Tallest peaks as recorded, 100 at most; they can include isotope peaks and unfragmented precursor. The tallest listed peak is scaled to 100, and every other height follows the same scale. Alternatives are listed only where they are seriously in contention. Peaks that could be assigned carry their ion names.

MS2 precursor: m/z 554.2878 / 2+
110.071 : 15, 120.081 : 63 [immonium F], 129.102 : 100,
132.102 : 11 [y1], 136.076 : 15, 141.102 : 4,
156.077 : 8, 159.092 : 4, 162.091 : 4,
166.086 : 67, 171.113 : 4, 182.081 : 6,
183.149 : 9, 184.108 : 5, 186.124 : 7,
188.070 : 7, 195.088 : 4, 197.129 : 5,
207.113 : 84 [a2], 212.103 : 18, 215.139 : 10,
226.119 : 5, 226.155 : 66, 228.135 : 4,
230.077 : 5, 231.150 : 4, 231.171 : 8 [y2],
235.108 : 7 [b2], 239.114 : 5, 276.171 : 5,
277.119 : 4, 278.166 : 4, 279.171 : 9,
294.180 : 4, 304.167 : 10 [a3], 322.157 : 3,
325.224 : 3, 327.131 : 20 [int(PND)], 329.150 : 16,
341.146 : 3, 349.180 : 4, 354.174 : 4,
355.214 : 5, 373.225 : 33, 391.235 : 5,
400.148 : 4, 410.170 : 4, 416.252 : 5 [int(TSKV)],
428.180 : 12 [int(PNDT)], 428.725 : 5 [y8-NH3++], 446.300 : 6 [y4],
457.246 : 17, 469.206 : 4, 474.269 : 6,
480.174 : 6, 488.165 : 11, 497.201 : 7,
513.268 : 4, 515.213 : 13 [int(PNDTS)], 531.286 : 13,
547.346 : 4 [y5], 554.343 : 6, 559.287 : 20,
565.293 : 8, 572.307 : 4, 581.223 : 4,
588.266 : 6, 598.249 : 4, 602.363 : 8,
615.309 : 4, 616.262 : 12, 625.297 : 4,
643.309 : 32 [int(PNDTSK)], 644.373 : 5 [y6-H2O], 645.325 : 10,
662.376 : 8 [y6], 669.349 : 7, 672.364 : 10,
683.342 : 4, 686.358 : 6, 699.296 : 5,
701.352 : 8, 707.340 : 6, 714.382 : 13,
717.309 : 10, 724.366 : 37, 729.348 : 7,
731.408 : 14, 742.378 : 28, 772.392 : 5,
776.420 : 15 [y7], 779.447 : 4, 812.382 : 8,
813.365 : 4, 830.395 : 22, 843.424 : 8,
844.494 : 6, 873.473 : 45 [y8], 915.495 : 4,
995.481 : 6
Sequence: SFPNDTSKVL
Probability: 98%
Next best: none in contention
Mass error: +0.2 ppm
Bonds covered: 7 of 9
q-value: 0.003
Protein match: peptidylprolyl isomerase (fkb-6, O45418)
Specificity: one end was not made by the enzyme

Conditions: Origin (species): Caenorhabditis elegans. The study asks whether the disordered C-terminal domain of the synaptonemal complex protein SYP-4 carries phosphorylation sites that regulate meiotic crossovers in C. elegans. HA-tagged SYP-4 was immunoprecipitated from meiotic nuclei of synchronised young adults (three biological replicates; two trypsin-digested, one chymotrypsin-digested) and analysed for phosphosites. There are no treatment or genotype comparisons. Sample details: strain: syp-4::ha(ie29); gfp::cosa-1(meIs8); genotype: HA-tagged SYP-4, GFP-tagged COSA-1; material: meiotic nuclei from germline; time: young adult (48 hours after L1); medium: peptone-enriched nematode growth medium with E. coli OP50; treatment: bait: anti-HA antibody (SYP-4::HA); extract: anti-HA immunoprecipitation, in-gel digestion. Digest: chymotrypsin.